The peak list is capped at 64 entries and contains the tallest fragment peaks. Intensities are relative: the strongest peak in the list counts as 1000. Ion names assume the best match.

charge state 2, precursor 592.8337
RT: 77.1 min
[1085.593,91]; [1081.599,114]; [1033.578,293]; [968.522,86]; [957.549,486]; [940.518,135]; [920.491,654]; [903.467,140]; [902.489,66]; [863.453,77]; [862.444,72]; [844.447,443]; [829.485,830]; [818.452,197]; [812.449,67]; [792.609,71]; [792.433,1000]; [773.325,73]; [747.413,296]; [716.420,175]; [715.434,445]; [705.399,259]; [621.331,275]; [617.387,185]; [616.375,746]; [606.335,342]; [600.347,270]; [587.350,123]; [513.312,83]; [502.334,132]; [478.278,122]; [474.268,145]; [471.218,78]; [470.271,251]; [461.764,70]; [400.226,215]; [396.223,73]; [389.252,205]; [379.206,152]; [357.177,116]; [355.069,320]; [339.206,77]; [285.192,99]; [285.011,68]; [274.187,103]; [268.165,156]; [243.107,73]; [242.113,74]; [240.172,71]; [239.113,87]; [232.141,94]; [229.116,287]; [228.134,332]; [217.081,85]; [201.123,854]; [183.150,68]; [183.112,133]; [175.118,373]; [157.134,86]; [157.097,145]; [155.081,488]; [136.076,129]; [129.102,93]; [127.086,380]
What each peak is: {"y1": 175.118, "y2": 274.187, "y4": 474.268, "y5": 587.350, "y7": 844.447, "y10": 1085.593, "b2": 157.097, "b3": 228.134, "y8-H2O 2+": 470.271, "a2": 129.102}
Top candidate: VGALEQLAEVR
Estimated confidence: confident, 99%
Modified residues: none
Formula: C51H89N15O17
Calculated mass: 1183.6561 Da
Precursor error: -2.7 ppm
Share of listed intensity explained: 15%
Backbone bonds with an ion: 8 of 10
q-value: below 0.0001
Measured neutral mass: 1183.653 Da
Residues whose order the peaks leave open: E5-Q6, A8-E9

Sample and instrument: Source species: Cricetulus griseus. Conditions of this sample: strain: CHO-K1 (monoclonal antibody producing); material: cells; medium: SFM-II; treatment: temperature shift to 31 °C. Proteins were cut into peptides with trypsin. Note that the data were acquired on Orbitrap Eclipse with HCD fragmentation.